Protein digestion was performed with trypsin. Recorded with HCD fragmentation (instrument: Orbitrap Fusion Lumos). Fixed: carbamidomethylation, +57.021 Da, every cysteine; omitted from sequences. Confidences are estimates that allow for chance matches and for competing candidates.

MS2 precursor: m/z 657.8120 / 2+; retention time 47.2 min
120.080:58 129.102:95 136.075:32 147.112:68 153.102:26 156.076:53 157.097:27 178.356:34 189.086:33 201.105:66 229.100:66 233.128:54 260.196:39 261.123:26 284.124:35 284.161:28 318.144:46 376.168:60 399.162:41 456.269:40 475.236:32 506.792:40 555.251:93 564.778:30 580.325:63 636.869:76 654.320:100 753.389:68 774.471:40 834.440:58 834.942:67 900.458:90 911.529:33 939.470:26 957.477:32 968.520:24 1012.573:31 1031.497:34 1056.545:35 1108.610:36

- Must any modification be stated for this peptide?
  None to report.

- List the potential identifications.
  DAPMFVVGVNEH
Match probability: 99%
Could also be: none found

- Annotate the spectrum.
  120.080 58 F immonium
129.102 95 unassigned
136.075 32 unassigned
147.112 68 unassigned
153.102 26 unassigned
156.076 53 y1
157.097 27 unassigned
178.356 34 unassigned
189.086 33 unassigned
201.105 66 unassigned
229.100 66 unassigned
233.128 54 unassigned
260.196 39 unassigned
261.123 26 unassigned
284.124 35 b3
284.161 28 unassigned
318.144 46 unassigned
376.168 60 internal-PMF
399.162 41 y3
456.269 40 unassigned
475.236 32 internal-PMFV
506.792 40 unassigned
555.251 93 y5
564.778 30 y10(2+)
580.325 63 unassigned
636.869 76 unassigned
654.320 100 y6
753.389 68 y7
774.471 40 unassigned
834.440 58 unassigned
834.942 67 unassigned
900.458 90 y8
911.529 33 unassigned
939.470 26 unassigned
957.477 32 unassigned
968.520 24 unassigned
1012.573 31 unassigned
1031.497 34 y9
1056.545 35 unassigned
1108.610 36 unassigned

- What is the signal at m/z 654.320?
  The ion at m/z 654.320 is y6, corresponding to the last 6 residues (VGVNEH), charge 1+.